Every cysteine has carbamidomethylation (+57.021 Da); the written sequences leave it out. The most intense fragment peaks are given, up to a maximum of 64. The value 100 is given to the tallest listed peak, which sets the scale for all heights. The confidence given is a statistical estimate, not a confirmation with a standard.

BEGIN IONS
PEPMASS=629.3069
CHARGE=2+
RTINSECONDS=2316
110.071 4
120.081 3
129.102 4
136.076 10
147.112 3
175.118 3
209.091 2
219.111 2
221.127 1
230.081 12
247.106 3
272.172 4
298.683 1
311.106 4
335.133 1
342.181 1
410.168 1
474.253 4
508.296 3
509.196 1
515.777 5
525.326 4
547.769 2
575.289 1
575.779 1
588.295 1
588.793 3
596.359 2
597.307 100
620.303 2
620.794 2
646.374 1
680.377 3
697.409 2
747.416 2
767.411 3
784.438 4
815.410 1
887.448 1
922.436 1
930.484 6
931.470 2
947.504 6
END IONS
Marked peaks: 175.118 [y_1] | 272.172 [y_2] | 525.326 [y_4] | 596.359 [y_5] | 298.683 [y_5++] | 697.409 [y_6] | 784.438 [y_7] | 947.504 [y_8] | 474.253 [y_8++] | 547.769 [y_9++] | 311.106 [b_2] | 508.296 [y_4-NH3] | 680.377 [y_6-NH3] | 767.411 [y_7-NH3] | 930.484 [y_8-NH3] | 515.777 [y_9-CH4SO++] | 247.106 [b_2-CH4SO] | 410.168 [b_3-CH4SO] | 922.436 [b_8-CH4SO] | 597.307 [p-CH4SO++] | 620.303 [p-H2O++] | 620.794 [p-NH3++] | 136.076 [Imm-Y]
Best candidate: YM(+15.99)YSTAPRPR
Confidence: high
Modifications: oxidation on M2; Bonds covered: 8 of 9; Neutral mass: 1256.599 Da

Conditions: Sample: Homo sapiens. Fragmentation: HCD.